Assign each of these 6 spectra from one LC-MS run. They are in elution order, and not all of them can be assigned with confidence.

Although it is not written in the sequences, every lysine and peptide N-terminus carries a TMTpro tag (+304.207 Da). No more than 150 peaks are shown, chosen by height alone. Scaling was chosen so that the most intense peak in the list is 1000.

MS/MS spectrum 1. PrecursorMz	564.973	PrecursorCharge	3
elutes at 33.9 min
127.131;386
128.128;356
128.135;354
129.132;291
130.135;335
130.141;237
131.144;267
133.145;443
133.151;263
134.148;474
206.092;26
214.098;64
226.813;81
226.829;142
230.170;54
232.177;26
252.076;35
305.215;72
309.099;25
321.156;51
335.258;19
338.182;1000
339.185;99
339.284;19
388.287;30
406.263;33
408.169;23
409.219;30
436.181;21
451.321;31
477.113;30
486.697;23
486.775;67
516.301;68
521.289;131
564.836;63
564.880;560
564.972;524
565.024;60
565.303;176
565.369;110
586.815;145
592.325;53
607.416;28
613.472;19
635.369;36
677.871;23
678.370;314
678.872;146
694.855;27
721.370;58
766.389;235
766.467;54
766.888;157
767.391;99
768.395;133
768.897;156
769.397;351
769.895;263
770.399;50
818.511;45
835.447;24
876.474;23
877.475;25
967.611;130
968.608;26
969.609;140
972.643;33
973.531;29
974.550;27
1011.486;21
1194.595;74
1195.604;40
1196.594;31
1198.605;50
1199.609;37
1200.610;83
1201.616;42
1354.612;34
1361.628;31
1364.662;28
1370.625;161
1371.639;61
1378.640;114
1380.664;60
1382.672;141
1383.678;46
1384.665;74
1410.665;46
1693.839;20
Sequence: TDAESKDYR, probability 0.75
Peak annotations: 127.131 (reporter ion) | 128.128 (reporter ion) | 128.135 (reporter ion) | 129.132 (reporter ion) | 130.135 (reporter ion) | 130.141 (reporter ion) | 131.144 (reporter ion) | 133.145 (reporter ion) | 133.151 (reporter ion) | 134.148 (reporter ion) | 305.215 (cleaved tag) | 321.156 (y2-NH3) | 338.182 (y2) | 339.185 (y2 iso1) | 406.263 (b1) | 436.181 (y3-NH3) | 486.775 (y5^2+) | 521.289 (b2) | 564.972 (prec^3+) | 565.303 (prec^3+ iso1) | 586.815 (y7^2+) | 592.325 (b3) | 635.369 (internal SKD) | 678.370 (b7^2+) | 678.872 (b7^2+ iso1) | 721.370 (b4)

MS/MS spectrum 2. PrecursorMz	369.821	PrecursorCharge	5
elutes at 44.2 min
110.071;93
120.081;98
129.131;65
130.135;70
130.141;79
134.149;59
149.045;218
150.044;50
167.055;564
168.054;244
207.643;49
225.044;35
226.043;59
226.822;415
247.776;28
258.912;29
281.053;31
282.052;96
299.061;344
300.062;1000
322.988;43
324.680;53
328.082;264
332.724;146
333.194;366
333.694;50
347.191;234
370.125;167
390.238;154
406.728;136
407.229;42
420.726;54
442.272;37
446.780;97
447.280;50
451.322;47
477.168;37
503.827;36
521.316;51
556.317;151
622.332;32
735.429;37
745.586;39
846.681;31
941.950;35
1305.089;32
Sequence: no peptide assigned

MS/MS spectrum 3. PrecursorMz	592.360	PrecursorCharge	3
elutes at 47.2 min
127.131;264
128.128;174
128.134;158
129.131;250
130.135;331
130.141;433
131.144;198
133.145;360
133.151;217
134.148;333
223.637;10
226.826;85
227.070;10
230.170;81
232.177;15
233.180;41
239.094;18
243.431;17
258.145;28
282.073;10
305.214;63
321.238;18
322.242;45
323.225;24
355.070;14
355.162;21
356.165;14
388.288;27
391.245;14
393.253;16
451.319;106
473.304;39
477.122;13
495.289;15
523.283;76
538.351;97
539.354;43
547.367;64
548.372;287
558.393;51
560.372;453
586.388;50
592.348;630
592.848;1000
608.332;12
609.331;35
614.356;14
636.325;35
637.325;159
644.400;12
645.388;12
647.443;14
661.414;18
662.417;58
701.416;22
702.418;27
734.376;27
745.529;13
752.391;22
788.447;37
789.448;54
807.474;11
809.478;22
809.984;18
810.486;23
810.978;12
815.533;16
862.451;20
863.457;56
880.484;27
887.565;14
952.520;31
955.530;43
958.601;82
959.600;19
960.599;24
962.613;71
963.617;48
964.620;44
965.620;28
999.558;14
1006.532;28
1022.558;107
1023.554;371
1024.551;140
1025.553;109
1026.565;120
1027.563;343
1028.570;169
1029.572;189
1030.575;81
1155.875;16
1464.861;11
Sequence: M(+15.99)ANSAKPK, probability 0.65
Peak annotations: 127.131 (reporter ion) | 128.128 (reporter ion) | 128.134 (reporter ion) | 129.131 (reporter ion) | 130.135 (reporter ion) | 130.141 (reporter ion) | 131.144 (reporter ion) | 133.145 (reporter ion) | 133.151 (reporter ion) | 134.148 (reporter ion) | 305.214 (cleaved tag) | 451.319 (y1) | 495.289 (a2) | 523.283 (b2) | 548.372 (y2) | 609.331 (a3) | 614.356 (b6^2+) | 637.325 (b3) | 662.417 (y7^2+)

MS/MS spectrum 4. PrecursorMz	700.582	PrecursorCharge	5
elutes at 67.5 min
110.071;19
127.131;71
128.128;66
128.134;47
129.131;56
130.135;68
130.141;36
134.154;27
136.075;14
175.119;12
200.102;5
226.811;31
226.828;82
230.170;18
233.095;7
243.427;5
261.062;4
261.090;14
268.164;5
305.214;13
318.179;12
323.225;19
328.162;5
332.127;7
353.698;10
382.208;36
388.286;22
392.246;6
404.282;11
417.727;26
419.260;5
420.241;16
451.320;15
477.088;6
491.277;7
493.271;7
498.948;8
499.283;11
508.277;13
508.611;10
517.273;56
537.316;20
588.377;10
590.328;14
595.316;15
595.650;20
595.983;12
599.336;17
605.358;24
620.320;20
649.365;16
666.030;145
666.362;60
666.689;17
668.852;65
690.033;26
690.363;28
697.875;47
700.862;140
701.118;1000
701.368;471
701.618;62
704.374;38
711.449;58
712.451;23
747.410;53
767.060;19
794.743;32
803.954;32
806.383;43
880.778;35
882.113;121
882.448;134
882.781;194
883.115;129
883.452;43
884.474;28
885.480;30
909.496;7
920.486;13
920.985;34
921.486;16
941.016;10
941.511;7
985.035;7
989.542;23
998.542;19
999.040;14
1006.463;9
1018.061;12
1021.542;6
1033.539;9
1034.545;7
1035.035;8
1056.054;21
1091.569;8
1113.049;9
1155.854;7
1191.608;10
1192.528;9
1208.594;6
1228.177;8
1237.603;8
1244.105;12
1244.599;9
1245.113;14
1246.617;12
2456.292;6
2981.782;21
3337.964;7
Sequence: no peptide assigned

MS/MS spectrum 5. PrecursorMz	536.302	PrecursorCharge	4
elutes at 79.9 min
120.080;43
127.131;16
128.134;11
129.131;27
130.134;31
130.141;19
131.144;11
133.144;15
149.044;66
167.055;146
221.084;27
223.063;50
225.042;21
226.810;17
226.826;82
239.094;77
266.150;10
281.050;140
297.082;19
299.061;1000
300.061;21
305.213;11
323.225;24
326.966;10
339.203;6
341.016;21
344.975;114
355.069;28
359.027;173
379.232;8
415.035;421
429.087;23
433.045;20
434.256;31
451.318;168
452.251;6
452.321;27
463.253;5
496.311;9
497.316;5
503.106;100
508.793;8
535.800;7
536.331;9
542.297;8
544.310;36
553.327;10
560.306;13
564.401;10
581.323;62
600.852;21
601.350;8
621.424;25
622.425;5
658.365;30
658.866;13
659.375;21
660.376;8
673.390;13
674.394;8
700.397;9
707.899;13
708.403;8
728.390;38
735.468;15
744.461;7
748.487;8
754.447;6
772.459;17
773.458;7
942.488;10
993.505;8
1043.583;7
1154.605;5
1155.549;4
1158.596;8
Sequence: EFFQQLYFVANK, probability 0.65
Peak annotations: 120.080 (Imm-F) | 127.131 (reporter ion) | 128.134 (reporter ion) | 129.131 (reporter ion) | 130.134 (reporter ion) | 130.141 (reporter ion) | 131.144 (reporter ion) | 133.144 (reporter ion) | 305.213 (cleaved tag) | 434.256 (b1) | 451.318 (y1) | 452.321 (y1 iso1) | 553.327 (a2) | 581.323 (b2) | 700.397 (a3) | 707.899 (y9^2+) | 708.403 (y9^2+ iso1) | 728.390 (b3) | 735.468 (y4)

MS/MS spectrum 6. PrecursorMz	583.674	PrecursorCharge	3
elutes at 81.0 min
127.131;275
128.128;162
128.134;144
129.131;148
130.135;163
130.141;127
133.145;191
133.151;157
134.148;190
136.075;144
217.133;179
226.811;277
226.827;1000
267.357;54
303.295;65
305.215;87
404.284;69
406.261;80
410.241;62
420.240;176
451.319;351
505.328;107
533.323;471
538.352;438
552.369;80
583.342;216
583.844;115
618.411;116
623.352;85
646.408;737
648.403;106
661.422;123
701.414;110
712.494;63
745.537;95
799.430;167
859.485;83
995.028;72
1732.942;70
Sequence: DLIPFTGYSK, probability 0.95
Peak annotations: 127.131 (reporter ion) | 128.128 (reporter ion) | 128.134 (reporter ion) | 129.131 (reporter ion) | 130.135 (reporter ion) | 130.141 (reporter ion) | 133.145 (reporter ion) | 133.151 (reporter ion) | 134.148 (reporter ion) | 136.075 (Imm-Y) | 305.215 (cleaved tag) | 420.240 (b1) | 451.319 (y1) | 505.328 (a2) | 533.323 (b2) | 538.352 (y2) | 618.411 (a3) | 646.408 (b3) | 701.414 (y3) | 859.485 (y5)

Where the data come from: organism=Bdellovibrio bacteriovorus HD100. The sample: strain: HD100 and K-12 MG1655; material: cell pellet; genotype: wild type; medium: Ca/HEPES buffer. The peptides result from digestion with trypsin. The instrument used was Orbitrap Fusion Lumos.